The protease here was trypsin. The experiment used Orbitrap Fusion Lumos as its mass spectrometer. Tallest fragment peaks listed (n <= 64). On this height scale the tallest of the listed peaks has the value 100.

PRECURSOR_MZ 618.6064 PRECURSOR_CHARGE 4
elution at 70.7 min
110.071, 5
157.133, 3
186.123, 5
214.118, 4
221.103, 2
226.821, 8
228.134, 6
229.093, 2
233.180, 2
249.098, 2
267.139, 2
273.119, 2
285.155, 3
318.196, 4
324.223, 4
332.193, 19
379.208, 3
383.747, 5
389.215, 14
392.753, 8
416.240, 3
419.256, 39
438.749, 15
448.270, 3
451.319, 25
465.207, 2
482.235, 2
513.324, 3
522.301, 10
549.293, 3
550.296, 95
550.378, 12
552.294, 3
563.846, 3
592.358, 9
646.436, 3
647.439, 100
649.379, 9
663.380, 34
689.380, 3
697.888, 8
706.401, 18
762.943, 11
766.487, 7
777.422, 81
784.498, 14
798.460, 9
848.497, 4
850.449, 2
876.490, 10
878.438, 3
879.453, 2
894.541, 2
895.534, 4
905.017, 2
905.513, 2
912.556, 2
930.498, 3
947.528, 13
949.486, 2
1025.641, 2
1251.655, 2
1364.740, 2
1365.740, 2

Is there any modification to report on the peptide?
Yes, the peptide has a TMTpro tag on the N-terminus and a TMTpro tag on K17.

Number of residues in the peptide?
It has 17 residues.

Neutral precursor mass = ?
From (m/z − 1.00728) × 4 we get 2470.396 Da.

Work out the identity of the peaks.
451.319 -> y1 +K[+304.2071], 647.439 -> y3 +PV, 324.223 -> y3^2+, 784.498 -> y4 +H, 392.753 -> y4^2+, 912.556 -> y5 +Q, 1025.641 -> y6 +L, 513.324 -> y6^2+, 563.846 -> y7^2+ +T, 592.358 -> y8^2+ +G, 649.379 -> y9^2+ +N, 706.401 -> y10^2+ +N, 762.943 -> y11^2+ +L, 798.460 -> y12^2+ +A, 905.017 -> y14^2+ +NV, 419.256 -> b1 +[+304.2071]-N, 550.296 -> b2 +M, 663.380 -> b3 +I, 777.422 -> b4 +N, 876.490 -> b5 +V, 947.528 -> b6 +A, 766.487 -> y4-H2O, 895.534 -> y5-NH3, 448.270 -> y5-NH3^2+, 697.888 -> y10-NH3^2+, 930.498 -> b6-NH3, 522.301 -> a2, 848.497 -> a5, 186.123 -> int. NV-CO, 214.118 -> int. NV, 228.134 -> int. IN, 229.093 -> int. NN, 273.119 -> int. NGT, 285.155 -> int. NVA, 379.208 -> int. LQH, 110.071 -> H immonium, 905.513 -> y14^2+ isotope

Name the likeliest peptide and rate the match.
- [+304.2071]-NMINVALNNGTLQHPVK[+304.2071]	99%